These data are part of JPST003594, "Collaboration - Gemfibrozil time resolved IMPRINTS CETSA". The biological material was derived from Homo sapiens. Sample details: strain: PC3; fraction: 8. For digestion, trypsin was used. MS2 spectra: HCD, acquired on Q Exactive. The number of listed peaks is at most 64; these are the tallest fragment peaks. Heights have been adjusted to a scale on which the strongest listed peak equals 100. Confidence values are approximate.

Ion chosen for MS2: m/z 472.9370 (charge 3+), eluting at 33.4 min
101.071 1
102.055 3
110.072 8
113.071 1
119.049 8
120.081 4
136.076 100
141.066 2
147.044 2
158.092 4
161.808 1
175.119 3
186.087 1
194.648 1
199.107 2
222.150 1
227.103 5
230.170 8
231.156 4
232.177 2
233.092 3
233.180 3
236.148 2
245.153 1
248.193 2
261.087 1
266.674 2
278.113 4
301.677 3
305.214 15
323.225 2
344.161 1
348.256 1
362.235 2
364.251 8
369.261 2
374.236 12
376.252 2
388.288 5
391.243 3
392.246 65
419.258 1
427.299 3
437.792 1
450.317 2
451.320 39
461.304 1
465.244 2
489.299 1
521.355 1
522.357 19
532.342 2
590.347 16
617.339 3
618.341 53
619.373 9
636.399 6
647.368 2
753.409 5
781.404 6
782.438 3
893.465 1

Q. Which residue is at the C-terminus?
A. Residue: lysine (K).

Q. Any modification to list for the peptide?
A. Reportable modification: yes; a TMTpro tag on the N-terminus and a TMTpro tag on K7.

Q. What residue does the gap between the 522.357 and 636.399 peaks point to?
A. Here the gap is 114.042, a match for asparagine (N) with its residue mass of 114.043.

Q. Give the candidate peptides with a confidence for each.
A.
1. (tmtpro)-SPEYNAK(tmtpro) 99%

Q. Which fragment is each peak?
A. y1 (451.32); y2 (522.36); y3 (636.40); b1 (392.25); b2 (489.30); b3 (618.34); b4 (781.40); y3-NH3 (619.37); y4-NH3 (782.44); a1 (364.25); a2 (461.30); a3 (590.35); a4 (753.41); int(NA-CO) (158.09); int(NA) (186.09); int(PE-CO) (199.11); int(PE) (227.10); int(YN) (278.11); immonium E (102.06); immonium Y (136.08); intact tag (305.21)

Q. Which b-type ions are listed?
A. b1, b2, b3 and b4.

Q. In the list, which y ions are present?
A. y1, y2 and y3.